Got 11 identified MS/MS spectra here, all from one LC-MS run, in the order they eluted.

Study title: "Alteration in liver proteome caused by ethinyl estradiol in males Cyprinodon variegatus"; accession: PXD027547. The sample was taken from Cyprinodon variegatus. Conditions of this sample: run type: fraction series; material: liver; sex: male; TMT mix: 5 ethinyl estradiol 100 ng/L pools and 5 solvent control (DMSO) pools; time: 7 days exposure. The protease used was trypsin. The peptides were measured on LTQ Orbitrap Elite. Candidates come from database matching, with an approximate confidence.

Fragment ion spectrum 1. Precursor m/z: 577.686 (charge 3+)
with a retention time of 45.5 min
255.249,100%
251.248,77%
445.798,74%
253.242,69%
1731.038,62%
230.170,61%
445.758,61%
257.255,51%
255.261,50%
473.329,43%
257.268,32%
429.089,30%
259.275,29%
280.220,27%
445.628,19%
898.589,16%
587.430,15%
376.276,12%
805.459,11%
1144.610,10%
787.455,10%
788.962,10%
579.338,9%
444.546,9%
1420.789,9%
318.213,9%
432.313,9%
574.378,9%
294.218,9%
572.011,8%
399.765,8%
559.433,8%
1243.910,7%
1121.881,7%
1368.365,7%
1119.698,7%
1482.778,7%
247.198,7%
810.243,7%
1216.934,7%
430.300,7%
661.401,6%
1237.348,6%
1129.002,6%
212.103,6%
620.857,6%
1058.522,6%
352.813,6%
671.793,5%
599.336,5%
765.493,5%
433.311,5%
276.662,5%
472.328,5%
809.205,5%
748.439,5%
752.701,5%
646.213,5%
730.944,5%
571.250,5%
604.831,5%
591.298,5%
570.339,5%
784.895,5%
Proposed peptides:
1) [+229.1629]-K[+229.1629]PNQGSSTPK[+229.1629] [99%]
Mods: a TMT 6/10/11-plex tag on the N-terminus, a TMT 6/10/11-plex tag on K1 and a TMT 6/10/11-plex tag on K10
Peak identities: 230.170: tag ion, 294.218: b1++, 376.276: y1, 399.765: b3++, 473.329: y2, 559.433: a1, 570.339: b7-H2O++, 572.011: parent-NH3+++, 574.378: y3, 579.338: b7++, 587.430: b1, 620.857: b8-H2O++, 661.401: y4, 748.439: y5, 787.455: y6-H2O, 805.459: y6, 1144.610: y9, 1731.038: parent

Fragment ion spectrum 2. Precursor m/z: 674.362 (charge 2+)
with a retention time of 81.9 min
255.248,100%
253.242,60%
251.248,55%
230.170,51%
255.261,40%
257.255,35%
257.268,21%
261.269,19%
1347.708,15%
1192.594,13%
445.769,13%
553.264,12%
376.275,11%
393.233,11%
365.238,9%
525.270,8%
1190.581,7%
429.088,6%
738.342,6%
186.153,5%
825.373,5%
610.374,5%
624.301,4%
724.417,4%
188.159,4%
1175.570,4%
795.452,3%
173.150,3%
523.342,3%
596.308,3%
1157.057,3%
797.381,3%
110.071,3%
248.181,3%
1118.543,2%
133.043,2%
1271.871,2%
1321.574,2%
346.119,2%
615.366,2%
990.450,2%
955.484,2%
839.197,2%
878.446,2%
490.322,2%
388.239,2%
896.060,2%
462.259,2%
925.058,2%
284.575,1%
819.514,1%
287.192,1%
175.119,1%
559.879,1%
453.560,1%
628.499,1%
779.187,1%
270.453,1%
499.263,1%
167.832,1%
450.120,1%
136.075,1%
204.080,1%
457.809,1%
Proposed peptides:
1) [+229.1629]-YC[+57.0215]ANSFK[+229.1629] [90%]
Mods: a TMT 6/10/11-plex tag on the N-terminus, carbamidomethylation on C2 and a TMT 6/10/11-plex tag on K7
Protein's organism: Cyprinodon variegatus
Peak identities: 133.043: C(cam) immonium, 136.075: Y immonium, 230.170: tag ion, 365.238: a1, 376.275: y1, 393.233: b1, 523.342: y2, 525.270: a2, 553.264: b2, 596.308: a3, 610.374: y3, 624.301: b3, 724.417: y4, 738.342: b4, 795.452: y5, 797.381: a5, 825.373: b5, 955.484: y6, 1347.708: parent

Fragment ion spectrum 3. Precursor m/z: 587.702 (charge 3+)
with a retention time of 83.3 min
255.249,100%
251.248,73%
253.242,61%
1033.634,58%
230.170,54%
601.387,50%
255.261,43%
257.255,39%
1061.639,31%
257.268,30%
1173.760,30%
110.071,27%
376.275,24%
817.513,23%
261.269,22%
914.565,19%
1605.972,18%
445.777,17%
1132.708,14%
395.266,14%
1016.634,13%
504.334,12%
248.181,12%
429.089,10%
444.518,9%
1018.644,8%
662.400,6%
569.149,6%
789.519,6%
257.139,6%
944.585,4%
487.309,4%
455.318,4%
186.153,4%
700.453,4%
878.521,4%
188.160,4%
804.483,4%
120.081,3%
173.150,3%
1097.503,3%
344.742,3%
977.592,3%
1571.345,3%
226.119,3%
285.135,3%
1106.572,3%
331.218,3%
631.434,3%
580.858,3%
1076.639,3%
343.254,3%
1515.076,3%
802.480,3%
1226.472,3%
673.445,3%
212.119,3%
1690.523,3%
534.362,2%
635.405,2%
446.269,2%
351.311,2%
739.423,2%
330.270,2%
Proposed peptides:
1) [+229.1629]-TK[+229.1629]EPFVPQK[+229.1629] [99%]
Mods: a TMT 6/10/11-plex tag on the N-terminus, a TMT 6/10/11-plex tag on K2 and a TMT 6/10/11-plex tag on K9
Peak identities: 120.081: F immonium, 230.170: tag ion, 331.218: b1, 344.742: b2++, 376.275: y1, 487.309: y2-NH3, 504.334: y2, 580.858: b6++, 601.387: y3, 700.453: y4, 789.519: a3, 817.513: b3, 914.565: b4, 944.585: y6, 1061.639: b5

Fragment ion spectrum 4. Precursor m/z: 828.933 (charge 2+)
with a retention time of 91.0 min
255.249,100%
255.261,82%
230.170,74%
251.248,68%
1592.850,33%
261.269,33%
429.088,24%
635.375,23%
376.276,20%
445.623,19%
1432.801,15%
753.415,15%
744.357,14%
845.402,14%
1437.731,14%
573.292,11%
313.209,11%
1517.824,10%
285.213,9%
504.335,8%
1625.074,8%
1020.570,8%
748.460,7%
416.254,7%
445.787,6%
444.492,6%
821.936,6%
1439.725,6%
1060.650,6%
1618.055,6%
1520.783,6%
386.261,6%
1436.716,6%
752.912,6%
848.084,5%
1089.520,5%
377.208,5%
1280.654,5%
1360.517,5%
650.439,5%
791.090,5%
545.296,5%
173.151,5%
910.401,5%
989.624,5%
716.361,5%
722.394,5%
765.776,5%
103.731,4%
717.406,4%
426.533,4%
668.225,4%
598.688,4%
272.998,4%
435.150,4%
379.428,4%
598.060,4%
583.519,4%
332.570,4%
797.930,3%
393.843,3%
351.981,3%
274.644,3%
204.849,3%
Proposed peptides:
1) [+229.1629]-M[+15.9949]MEGNTLMQK[+229.1629] [90%]
Mods: a TMT 6/10/11-plex tag on the N-terminus, oxidation on M1 and a TMT 6/10/11-plex tag on K10
Protein's organism: Cyprinodon variegatus
Peak identities: 230.170: tag ion, 376.276: y1, 377.208: b1, 416.254: y5-H2O++, 504.335: y2, 573.292: b3-CH4SO, 635.375: y3, 744.357: b5-CH4SO, 748.460: y4, 845.402: b6-CH4SO, 1020.570: y7, 1280.654: y9

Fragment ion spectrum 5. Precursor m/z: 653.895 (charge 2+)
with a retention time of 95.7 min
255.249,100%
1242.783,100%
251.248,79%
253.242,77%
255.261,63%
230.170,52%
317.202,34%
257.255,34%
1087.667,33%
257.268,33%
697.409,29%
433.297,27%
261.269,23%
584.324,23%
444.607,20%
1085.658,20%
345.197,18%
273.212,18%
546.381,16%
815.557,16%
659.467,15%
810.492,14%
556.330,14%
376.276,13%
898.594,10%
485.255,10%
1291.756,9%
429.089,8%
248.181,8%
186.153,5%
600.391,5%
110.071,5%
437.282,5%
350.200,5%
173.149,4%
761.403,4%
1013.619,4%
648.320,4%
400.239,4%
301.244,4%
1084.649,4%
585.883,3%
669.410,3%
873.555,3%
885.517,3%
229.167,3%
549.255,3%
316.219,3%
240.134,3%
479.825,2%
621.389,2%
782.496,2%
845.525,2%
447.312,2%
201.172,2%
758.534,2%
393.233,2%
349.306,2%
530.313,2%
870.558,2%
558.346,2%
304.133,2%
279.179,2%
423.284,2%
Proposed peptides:
1) [+229.1629]-DM[+15.9949]GVLIGK[+229.1629] [90%]
Mods: a TMT 6/10/11-plex tag on the N-terminus, oxidation on M2 and a TMT 6/10/11-plex tag on K8
Protein's organism: Cyprinodon variegatus
Peak identities: 230.170: tag ion, 317.202: a1, 345.197: b1, 376.276: y1, 433.297: y2, 485.255: b3-CH4SO, 546.381: y3, 549.255: b3, 584.324: b4-CH4SO, 648.320: b4, 659.467: y4, 697.409: b5-CH4SO, 758.534: y5, 761.403: b5, 810.492: b6-CH4SO, 815.557: y6, 898.594: y7-CH4SO

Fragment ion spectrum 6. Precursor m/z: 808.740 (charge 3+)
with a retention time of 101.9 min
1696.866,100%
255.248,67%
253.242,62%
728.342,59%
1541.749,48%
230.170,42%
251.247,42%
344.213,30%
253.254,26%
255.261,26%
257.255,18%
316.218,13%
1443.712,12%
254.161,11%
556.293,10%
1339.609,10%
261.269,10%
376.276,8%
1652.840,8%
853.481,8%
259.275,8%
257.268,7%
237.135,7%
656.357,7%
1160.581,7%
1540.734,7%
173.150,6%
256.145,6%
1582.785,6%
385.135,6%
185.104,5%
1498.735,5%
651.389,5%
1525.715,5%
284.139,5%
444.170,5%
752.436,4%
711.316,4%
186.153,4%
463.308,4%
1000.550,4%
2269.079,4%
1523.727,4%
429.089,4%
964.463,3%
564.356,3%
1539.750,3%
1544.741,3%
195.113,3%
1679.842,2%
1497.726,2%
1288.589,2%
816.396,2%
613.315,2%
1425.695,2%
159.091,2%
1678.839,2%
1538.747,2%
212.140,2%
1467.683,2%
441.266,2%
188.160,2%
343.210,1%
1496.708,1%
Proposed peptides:
1) [+229.1629]-NPDGDPRPWC[+57.0215]FTTSTSK[+229.1629] [99%]
Mods: a TMT 6/10/11-plex tag on the N-terminus, carbamidomethylation on C10 and a TMT 6/10/11-plex tag on K17
Protein's organism: Cyprinodon variegatus
Peak identities: 159.091: W immonium, 230.170: tag ion, 316.218: a1, 344.213: b1, 376.276: y1, 385.135: internal PDGD, 441.266: b2, 444.170: internal PWC[+57.0215], 463.308: y2, 556.293: b3, 564.356: y3, 613.315: b4, 651.389: y4, 711.316: b5-NH3, 728.342: b5, 752.436: y5, 853.481: y6, 964.463: b7-NH3, 1000.550: y7, 1160.581: y8, 1425.695: y10-H2O, 1443.712: y10, 1582.785: y11-NH3, 1679.842: y12-NH3, 1696.866: y12

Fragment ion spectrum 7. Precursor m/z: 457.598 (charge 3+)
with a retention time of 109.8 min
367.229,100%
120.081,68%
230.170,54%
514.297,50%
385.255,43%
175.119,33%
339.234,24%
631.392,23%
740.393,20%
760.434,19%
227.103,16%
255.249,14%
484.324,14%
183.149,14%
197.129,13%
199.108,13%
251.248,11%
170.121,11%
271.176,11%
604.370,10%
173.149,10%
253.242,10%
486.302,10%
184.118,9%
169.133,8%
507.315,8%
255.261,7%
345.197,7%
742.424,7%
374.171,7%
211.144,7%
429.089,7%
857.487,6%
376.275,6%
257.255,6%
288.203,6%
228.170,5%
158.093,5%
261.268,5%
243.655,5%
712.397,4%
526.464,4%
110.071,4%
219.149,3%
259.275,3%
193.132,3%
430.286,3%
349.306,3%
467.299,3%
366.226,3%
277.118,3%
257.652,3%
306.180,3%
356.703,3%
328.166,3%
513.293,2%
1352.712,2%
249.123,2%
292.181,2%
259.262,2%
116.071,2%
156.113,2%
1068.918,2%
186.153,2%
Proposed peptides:
1) [+229.1629]-HFPEFVPLR [99%]
Mods: a TMT 6/10/11-plex tag on the N-terminus
Peak identities: 110.071: H immonium, 120.081: F immonium, 158.093: y1-NH3, 169.133: internal VP-CO, 175.119: y1, 183.149: internal PL-CO, 184.118: b1++, 193.132: y3++, 197.129: internal VP, 199.108: internal PE-CO, 211.144: internal PL, 227.103: internal PE, 230.170: tag ion, 249.123: internal EF-CO, 257.652: b2++, 271.176: y2-NH3, 277.118: internal EF, 288.203: y2, 306.180: b3++, 339.234: a1, 367.229: b1, 374.171: internal FPE, 385.255: y3, 467.299: y4-NH3, 484.324: y4, 486.302: a2, 514.297: b2, 631.392: y5, 712.397: a4, 740.393: b4, 742.424: y6-H2O, 760.434: y6, 857.487: y7

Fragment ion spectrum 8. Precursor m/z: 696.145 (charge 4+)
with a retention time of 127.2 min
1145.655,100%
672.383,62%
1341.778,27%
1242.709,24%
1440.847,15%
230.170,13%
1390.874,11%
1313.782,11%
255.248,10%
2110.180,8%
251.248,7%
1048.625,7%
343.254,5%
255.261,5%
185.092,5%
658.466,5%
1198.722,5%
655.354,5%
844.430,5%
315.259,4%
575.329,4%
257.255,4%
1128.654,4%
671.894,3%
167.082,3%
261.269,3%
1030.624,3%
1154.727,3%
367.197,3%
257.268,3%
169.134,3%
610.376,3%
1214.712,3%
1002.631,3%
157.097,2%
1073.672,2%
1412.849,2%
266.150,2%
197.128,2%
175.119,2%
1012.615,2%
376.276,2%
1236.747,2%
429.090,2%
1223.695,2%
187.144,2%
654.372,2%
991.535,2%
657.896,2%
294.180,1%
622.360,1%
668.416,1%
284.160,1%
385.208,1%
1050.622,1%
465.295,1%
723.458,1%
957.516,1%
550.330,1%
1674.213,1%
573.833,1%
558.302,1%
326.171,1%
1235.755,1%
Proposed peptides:
1) [+229.1629]-AK[+229.1629]PSSTDPVVPSVTLGDPPVGFR [99%]
Mods: a TMT 6/10/11-plex tag on the N-terminus and a TMT 6/10/11-plex tag on K2
Peak identities: 157.097: internal VG, 167.082: internal PS-H2O, 169.134: internal PV-CO, 175.119: y1, 185.092: internal PS, 197.128: internal PV, 230.170: tag ion, 266.150: internal VPS-H2O, 284.160: internal VPS, 294.180: internal PPV, 385.208: internal PSVT, 465.295: b5++, 558.302: y5-NH3, 575.329: y5, 655.354: y6-NH3, 658.466: b2, 672.383: y6, 844.430: y8, 957.516: y9, 1002.631: a6, 1012.615: b6-H2O, 1030.624: b6, 1145.655: b7, 1214.712: a8, 1242.709: b8, 1313.782: a9, 1341.778: b9, 1412.849: a10, 1440.847: b10, 2110.180: b17

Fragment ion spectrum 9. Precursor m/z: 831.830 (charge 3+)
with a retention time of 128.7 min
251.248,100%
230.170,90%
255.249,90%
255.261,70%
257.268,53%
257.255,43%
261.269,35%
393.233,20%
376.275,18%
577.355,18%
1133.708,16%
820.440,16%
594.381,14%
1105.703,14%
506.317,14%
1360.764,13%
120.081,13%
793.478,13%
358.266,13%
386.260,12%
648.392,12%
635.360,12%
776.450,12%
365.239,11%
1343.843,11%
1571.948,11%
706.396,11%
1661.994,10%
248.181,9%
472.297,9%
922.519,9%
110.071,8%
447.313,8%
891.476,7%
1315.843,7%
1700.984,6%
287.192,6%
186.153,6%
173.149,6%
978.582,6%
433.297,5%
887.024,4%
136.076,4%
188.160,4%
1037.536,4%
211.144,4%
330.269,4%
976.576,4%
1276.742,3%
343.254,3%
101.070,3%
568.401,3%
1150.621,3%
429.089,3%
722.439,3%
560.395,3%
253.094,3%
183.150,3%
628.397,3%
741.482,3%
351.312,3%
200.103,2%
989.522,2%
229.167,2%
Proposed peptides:
1) [+229.1629]-YLAAQK[+229.1629]PLLDEAQFAK[+229.1629] [99%]
Mods: a TMT 6/10/11-plex tag on the N-terminus, a TMT 6/10/11-plex tag on K6 and a TMT 6/10/11-plex tag on K16
Protein's organism: Cyprinodon variegatus
Peak identities: 101.070: Q immonium, 120.081: F immonium, 136.076: Y immonium, 230.170: tag ion, 358.266: y1-H2O, 365.239: a1, 376.275: y1, 393.233: b1, 447.313: y2, 506.317: b2, 568.401: internal K[+229.1629]PL, 577.355: b3, 594.381: y3, 628.397: internal AAQK[+229.1629], 648.392: b4, 722.439: y4, 776.450: b5, 793.478: y5, 922.519: y6, 1133.708: b6, 1150.621: y8, 1315.843: a8, 1343.843: b8, 1360.764: y10, 1571.948: b10, 1700.984: b11

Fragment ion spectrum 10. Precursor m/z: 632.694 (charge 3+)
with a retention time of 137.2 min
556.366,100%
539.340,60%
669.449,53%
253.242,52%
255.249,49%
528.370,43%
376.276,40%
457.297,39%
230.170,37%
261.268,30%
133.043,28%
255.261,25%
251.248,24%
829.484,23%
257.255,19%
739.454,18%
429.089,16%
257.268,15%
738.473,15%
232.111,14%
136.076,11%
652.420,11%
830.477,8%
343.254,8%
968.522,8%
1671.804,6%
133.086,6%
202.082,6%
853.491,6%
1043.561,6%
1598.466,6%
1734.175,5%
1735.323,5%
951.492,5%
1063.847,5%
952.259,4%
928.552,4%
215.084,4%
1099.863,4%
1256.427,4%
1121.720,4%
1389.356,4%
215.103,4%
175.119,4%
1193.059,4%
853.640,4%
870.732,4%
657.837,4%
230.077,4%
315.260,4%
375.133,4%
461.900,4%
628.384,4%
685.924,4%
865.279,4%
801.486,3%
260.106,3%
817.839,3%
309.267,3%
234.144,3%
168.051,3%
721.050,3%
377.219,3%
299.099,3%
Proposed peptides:
1) [+229.1629]-LGGVIC[+57.0215]VDNSLYK[+229.1629] [99%]
Mods: a TMT 6/10/11-plex tag on the N-terminus, carbamidomethylation on C6 and a TMT 6/10/11-plex tag on K13
Peak identities: 133.043: C(cam) immonium, 136.076: Y immonium, 202.082: internal NS, 215.103: internal VD, 230.077: internal DN, 230.170: tag ion, 232.111: internal C[+57.0215]V-CO, 260.106: internal C[+57.0215]V, 315.260: a1, 343.254: b1, 375.133: internal C[+57.0215]VD, 376.276: y1, 457.297: b3, 528.370: a4, 539.340: y2, 556.366: b4, 652.420: y3, 669.449: b5, 739.454: y4, 801.486: a6, 829.484: b6, 853.491: y5, 928.552: b7, 951.492: y6-NH3, 968.522: y6, 1043.561: b8

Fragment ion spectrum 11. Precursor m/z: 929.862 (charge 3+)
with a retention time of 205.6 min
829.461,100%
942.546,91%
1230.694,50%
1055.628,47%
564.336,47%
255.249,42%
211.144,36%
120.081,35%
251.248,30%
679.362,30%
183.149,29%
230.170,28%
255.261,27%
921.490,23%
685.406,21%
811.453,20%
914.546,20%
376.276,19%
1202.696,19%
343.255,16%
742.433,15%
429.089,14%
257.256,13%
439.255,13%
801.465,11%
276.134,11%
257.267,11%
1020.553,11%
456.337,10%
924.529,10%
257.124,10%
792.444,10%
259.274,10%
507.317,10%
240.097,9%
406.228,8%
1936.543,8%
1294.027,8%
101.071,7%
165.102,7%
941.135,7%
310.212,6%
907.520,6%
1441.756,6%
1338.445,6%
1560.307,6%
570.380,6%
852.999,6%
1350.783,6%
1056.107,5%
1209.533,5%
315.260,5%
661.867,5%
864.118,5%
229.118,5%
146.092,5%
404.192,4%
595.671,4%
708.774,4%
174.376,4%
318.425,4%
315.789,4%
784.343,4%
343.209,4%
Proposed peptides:
1) [+229.1629]-LLNDGSLLFQQVPLVEIDGMK[+229.1629] [99%]
Mods: a TMT 6/10/11-plex tag on the N-terminus and a TMT 6/10/11-plex tag on K21
Protein's organism: Cyprinodon variegatus
Peak identities: 101.071: Q immonium, 120.081: F immonium, 183.149: internal PL-CO, 211.144: internal PL, 229.118: internal VE, 230.170: tag ion, 257.124: internal QQ, 276.134: internal FQ, 310.212: internal VPL, 315.260: a1, 343.255: b1, 376.276: y1, 404.192: internal FQQ, 439.255: internal PLVE, 456.337: b2, 507.317: y2, 564.336: y3, 570.380: b3, 679.362: y4, 685.406: b4, 742.433: b5, 792.444: y5, 801.465: a6, 811.453: b6-H2O, 829.461: b6, 914.546: a7, 921.490: y6, 924.529: b7-H2O, 942.546: b7, 1020.553: y7, 1055.628: b8, 1202.696: b9, 1230.694: y9